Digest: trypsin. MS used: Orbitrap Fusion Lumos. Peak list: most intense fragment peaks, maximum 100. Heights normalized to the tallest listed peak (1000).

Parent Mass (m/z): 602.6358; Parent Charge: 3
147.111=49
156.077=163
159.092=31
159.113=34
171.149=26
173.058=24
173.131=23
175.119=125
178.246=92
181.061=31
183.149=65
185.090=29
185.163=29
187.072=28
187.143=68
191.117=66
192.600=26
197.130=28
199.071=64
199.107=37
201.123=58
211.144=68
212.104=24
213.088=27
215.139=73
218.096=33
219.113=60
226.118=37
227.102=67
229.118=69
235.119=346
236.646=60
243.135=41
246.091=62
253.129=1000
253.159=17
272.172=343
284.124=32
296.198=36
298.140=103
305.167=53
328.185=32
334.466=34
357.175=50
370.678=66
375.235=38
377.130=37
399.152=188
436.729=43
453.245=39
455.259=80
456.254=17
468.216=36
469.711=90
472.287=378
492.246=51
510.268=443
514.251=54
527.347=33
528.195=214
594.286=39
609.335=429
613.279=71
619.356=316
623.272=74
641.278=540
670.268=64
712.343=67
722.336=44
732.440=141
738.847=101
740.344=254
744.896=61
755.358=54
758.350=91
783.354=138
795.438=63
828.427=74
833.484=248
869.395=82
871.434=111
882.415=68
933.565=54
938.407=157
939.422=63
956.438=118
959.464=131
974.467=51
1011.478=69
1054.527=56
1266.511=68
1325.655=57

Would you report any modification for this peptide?
No, there is none to report.

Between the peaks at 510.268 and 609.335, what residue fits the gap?
gap=99.067; residue=valine (V); residue mass=99.068

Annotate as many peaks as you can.
y1 +H (156.077); y2 +P (253.129); y4 +SI (453.245); y5 +G (510.268); y6 +V (609.335); y8 +SV (795.438); b7 (670.268); b8 +L (783.354); b9 +V (882.415); y2-18 (235.119); a8 (755.358); int PEG (284.124); int APE (298.140); int PEGD (399.152); int PEGDE (528.195); int PEGDEL (641.278)

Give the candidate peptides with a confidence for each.
AAPEGDELVESVVGSIPH
Assignment confidence: almost certain, 99%

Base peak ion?
Peak at m/z 253.129, assigned y2: the last 2 residues (PH), charge 1+.